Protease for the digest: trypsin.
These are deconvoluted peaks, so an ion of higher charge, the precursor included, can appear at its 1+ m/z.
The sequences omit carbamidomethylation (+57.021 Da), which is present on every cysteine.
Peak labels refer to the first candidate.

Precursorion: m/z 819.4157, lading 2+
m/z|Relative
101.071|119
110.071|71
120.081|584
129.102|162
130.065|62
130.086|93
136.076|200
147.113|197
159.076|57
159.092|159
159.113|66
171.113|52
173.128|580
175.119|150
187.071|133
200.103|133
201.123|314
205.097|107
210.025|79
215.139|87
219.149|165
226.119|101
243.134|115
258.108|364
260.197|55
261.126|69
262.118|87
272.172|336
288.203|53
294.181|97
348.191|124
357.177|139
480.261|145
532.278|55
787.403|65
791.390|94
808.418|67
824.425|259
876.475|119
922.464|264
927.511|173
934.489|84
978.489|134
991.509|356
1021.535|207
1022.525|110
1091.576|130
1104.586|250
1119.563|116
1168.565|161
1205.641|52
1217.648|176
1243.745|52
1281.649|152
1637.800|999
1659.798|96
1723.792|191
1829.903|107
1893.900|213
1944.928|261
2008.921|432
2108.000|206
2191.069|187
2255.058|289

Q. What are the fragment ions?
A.
  175.119 y1+
  288.203 y2+
  808.418 y6+
  922.464 y7+
  1021.535 y8+
  1168.565 y9+
  1281.649 y10+
  187.071 b2+
  258.108 b3+
  357.177 b4+
  791.390 y6-NH3+
  1217.648 y10-CH4SO+
  159.076 a2+
  136.076 imm. Y

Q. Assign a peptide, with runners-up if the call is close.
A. DAAVLM(+15.99)VNYIDEIR
Chance of being right: 0.99
Other contenders: -

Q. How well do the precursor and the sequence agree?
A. Theory gives m/z 819.4138; the error is then +2.3 ppm.

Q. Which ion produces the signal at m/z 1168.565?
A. The peak at m/z 1168.565 is assigned to y9+, which represents the last 9 residues (MVNYIDEIR), charge 1+.

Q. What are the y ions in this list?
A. y1, y2, y6, y7, y8, y9 and y10.